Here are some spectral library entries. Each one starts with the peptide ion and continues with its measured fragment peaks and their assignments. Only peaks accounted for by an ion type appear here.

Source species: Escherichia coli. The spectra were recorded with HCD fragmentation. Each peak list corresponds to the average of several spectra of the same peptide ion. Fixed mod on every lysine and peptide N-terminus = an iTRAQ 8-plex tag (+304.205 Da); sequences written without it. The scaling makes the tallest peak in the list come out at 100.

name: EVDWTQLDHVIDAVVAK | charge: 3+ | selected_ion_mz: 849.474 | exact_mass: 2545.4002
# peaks
1291.653: 31 [b8]
1176.624: 6 [b7]
1118.715: 5 [y8]
1063.541: 10 [b6]
1019.647: 17 [y7]
963.502: 3 [b14++]
935.481: 7 [b5]
917.466: 3 [b5-H2O]
913.970: 9 [b13++]
906.560: 12 [y6]
878.451: 15 [b12++]
834.432: 9 [b4]
820.938: 4 [b11++]
806.435: 4 [a4]
791.532: 9 [y5]
764.395: 13 [b10++]
720.493: 7 [y4]
714.860: 33 [b9++]
648.352: 24 [b3]
621.425: 18 [y3]
522.355: 22 [y2]
465.248: 4 [internal LDHV]
451.318: 25 [y1]
434.255: 21 [b1]
399.226: 3 [internal VIDA]
366.180: 3 [internal LDH]
357.179: 3 [internal QLD]
352.164: 4 [internal DHV]
305.211: 9 [tag ion]
300.157: 3 [internal IDA]
253.095: 7 [internal DH]
237.136: 6 [internal HV]
230.115: 4 [internal TQ]
225.100: 9 [internal DH-CO]
209.141: 8 [internal HV-CO]
159.093: 8 [W immonium]
110.072: 100 [H immonium]
102.056: 3 [E immonium]
101.072: 6 [Q immonium]
Confidence in the match: 0.99

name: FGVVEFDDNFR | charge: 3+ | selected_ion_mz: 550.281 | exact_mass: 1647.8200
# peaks
942.398: 18 [y7]
813.355: 32 [y6]
707.441: 11 [b4]
666.288: 27 [y5]
608.371: 53 [b3]
580.378: 25 [a3]
509.303: 100 [b2]
452.278: 33 [b1]
436.232: 36 [y3]
424.286: 12 [a1]
305.211: 18 [tag ion]
175.120: 56 [y1]
158.094: 17 [y1-NH3]
102.056: 41 [E immonium]
Confidence in the match: 0.99